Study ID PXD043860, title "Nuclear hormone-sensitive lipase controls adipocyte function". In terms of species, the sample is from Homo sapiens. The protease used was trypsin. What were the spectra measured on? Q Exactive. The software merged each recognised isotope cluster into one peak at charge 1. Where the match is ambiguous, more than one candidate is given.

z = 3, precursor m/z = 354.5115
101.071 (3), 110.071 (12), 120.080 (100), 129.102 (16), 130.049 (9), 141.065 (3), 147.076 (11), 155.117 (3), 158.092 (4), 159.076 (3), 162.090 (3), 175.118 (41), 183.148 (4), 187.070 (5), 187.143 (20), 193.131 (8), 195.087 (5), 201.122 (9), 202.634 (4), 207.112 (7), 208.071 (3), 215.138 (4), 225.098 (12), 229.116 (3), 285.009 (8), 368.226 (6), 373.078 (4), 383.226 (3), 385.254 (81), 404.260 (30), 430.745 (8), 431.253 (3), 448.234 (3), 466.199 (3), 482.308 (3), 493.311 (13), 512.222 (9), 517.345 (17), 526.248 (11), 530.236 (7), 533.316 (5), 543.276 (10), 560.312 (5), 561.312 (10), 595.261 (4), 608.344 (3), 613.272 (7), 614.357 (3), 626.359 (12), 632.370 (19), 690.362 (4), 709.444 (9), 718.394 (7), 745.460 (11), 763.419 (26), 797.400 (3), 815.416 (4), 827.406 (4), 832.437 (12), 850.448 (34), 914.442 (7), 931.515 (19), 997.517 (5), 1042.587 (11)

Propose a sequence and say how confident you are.
1. FSHGTM(ox)PLR, probability 0.99

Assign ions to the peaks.
120.08 (immonium F); 385.25 (y3); 175.12 (y1); 850.45 (y8-CH4SO); 763.42 (y7-CH4SO); 626.36 (y6-CH4SO); 110.07 (immonium H); 512.22 (b5-H2O); 193.13 (y3++); 530.24 (b5); 207.11 (a2); 914.44 (y8); 613.27 (b6-CH4SO); 368.23 (y3-NH3); 827.41 (y7); 690.36 (y6); 158.09 (y1-NH3)

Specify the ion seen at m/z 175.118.
The ion y1 accounts for m/z 175.118: the last residue (R), charge 1+.